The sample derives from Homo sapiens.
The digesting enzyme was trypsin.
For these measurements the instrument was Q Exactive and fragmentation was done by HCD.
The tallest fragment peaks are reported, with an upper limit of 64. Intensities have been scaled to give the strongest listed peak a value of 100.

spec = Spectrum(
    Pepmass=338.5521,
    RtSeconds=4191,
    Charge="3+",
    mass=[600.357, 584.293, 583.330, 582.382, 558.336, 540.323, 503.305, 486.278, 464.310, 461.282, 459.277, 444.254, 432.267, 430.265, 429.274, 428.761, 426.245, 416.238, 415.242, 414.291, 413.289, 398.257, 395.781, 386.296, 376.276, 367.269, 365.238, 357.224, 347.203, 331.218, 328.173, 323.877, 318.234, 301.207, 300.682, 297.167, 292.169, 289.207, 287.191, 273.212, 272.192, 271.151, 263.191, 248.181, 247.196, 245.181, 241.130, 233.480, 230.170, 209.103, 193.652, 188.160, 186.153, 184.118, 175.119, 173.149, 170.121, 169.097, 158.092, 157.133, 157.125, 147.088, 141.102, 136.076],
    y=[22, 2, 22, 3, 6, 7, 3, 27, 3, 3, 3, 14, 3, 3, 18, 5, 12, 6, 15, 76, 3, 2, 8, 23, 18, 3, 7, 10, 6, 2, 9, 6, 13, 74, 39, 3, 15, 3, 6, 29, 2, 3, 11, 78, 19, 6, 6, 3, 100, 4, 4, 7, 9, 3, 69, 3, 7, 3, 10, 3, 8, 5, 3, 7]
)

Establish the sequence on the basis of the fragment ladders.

The uncharged mass of the precursor at m/z 338.5521 (3+) is 1012.634 Da.

y series from the C-terminal end, starting value H2O + H+ (19.018):
y1 175.119: +156.101 = R
y2 331.218: +156.099 = R
y3 432.267: +101.049 = T
y4 503.305: +71.038 = A
y5 600.357: +97.052 = P
Going from the last y ion to the whole peptide (MH+): 413.28 = a gap that may be A + L/I, after taking off the terminal +229.16 (this step gives no order)

b series, reading in from the N-terminus, initial value a proton (1.007):
b1 301.207: +300.200 = A with the terminal +229.16
b2 414.291: +113.084 = L/I
b4 582.382: +168.091 = a gap that may be A + P (this step gives no order)
Spacing between the final b ion and MH+ minus water: 413.25 = unidentified residues

The peptide assignment is [+229.1629]-AIPATRR, for which the calculated mass is 1012.634 Da. Caveat: nothing in these steps tells L from I.

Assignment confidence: 99%
Identified fragments: internal PA-CO at 141.102; y1-NH3 at 158.092; internal PA at 169.097; y1 at 175.119; intact tag at 230.170; a1 at 273.212; y5-NH3^2 at 292.169; y5^2 at 300.682; b1 at 301.207; y2 at 331.218; y6^2 at 357.224; a2 at 386.296; b2 at 414.291; y3-NH3 at 415.242; internal PATR at 426.245; y3 at 432.267; y4-NH3 at 486.278; y4 at 503.305; b4 at 582.382; y5-NH3 at 583.330; y5 at 600.357